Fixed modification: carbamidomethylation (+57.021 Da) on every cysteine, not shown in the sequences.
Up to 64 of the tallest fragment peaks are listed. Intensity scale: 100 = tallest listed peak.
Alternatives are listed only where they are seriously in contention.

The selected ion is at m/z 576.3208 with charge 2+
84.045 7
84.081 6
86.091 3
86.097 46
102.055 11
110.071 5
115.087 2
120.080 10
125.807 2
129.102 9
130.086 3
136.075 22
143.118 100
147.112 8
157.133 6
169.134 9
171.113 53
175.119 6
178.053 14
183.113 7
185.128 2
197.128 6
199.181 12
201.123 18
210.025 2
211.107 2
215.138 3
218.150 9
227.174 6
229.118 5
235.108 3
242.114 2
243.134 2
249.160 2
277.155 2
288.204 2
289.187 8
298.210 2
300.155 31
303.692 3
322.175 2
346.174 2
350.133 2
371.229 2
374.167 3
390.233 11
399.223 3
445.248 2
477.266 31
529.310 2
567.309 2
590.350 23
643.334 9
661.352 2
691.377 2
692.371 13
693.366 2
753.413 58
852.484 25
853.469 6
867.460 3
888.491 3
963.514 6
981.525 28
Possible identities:
1. GIEVYLSTAAK	0.99
Formula: C52H86N12O17; Precursor mass error: +3.2 ppm; Explained intensity: 77%; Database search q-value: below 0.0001; Taxon: Amycolatopsis mediterranei; Precursor neutral mass: 1150.627 Da
Peak identities:
84.045  imm E-H2O
84.081  imm K-NH3
86.097  imm L/I
102.055  imm E
129.102  y1-H2O
130.086  y1-NH3
136.075  imm Y
143.118  a2
147.112  y1
171.113  b2
201.123  y2-NH3
211.107  int EV-H2O
215.138  int IE-CO
218.150  y2
229.118  int EV
243.134  int IE
249.160  int YL-CO
277.155  int YL
289.187  y3
300.155  b3
371.229  a4
390.233  y4
399.223  b4
477.266  y5
567.309  p-H2O++
590.350  y6
753.413  y7
852.484  y8
963.514  y9-H2O
981.525  y9

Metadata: Species sampled: Amycolatopsis mediterranei S699. Proteome profiling compares wild type Amycolatopsis mediterranei S699 with the mutant DCO#34, which produces 24-desmethylrifamycin B, at 42 h and 96 h of growth to study how rifamycin and its analog are made. A strain that does not produce the analog serves as negative control. Recorded for this sample: material: cells. For digestion, trypsin was used. The measurements were made on Q Exactive.